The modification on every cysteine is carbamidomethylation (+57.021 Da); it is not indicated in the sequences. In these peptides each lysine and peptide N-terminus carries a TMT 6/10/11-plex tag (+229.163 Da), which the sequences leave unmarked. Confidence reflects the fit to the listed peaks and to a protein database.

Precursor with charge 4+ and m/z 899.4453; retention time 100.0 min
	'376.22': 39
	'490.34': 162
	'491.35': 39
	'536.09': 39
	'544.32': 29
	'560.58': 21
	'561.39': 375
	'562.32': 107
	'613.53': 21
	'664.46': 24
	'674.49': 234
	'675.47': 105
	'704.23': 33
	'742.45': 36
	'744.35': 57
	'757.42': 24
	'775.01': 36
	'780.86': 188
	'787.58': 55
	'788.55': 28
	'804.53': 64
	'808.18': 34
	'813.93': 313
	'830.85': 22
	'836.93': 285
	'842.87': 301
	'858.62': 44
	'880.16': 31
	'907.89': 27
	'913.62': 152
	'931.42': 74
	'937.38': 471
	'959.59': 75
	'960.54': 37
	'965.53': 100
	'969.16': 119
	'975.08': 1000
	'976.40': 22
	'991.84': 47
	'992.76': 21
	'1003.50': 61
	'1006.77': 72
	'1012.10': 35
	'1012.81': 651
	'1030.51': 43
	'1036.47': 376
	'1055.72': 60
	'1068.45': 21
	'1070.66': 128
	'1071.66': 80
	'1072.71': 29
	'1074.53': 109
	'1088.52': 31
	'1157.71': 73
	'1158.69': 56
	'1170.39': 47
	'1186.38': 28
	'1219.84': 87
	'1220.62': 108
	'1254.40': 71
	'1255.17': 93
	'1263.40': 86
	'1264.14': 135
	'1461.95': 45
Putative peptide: TALLESDEHTCPTCHQNDVSPDALIANK 0.99
Modified residues: only the fixed ones | Error: +0.7 ppm | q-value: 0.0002 | Organism: Homo sapiens | Order not shown by the fragments: T1-E5, S6-D7, T10-V19, P21-D22
Labelled peaks:
376.22 y1
490.34 y2
561.39 y3
674.49 y4
787.58 y5
858.62 y6
1070.66 y8
1157.71 y9
757.42 b5
959.59 b7
1088.52 b8
613.53 b9^2
1219.84 b19^2
1263.40 b20^2
544.32 y3-NH3
842.87 b13^2 or b20^3
491.35 y2 M+1
562.32 y3 M+1
675.47 y4 M+1
788.55 y5 M+1
960.54 b7 M+1
1071.66 y8 M+1
1158.69 y9 M+1

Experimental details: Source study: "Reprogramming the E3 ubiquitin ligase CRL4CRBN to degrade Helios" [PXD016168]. Organism(s): Homo sapiens. Experimental condition: run type: fraction series; strain: Jurkat; material: cells; health: T-cell acute lymphoblastic leukemia cell line; time: 4 hours; tmt channels: vehicle (DMSO) x3, ALV1 1 µM, ALV2 1 µM; fraction: 9. Proteins were proteolysed with trypsin. MS2 spectra: CID, acquired on Orbitrap Fusion Lumos. Fragment tolerance: 0.5 m/z.